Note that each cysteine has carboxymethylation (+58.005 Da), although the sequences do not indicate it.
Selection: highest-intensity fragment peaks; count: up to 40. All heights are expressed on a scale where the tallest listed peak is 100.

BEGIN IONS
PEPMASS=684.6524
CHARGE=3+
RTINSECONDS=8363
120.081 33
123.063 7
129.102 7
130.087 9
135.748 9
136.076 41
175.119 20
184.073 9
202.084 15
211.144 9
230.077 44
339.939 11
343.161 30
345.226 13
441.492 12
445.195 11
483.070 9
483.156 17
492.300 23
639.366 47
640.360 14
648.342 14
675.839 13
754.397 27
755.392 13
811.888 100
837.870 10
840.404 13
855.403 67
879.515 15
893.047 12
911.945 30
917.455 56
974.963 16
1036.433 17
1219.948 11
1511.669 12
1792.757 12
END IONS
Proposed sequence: unknown
Measured neutral mass: 2050.935 Da

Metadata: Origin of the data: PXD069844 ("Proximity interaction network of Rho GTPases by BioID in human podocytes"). Derived from Homo sapiens. Sample details: material: immortalized podocytes, streptavidin pulldown; treatment: BioID bait Rac1; genotype: nucleotide-free mutant. The enzyme used for digestion was trypsin. Spectrometer: Orbitrap Fusion.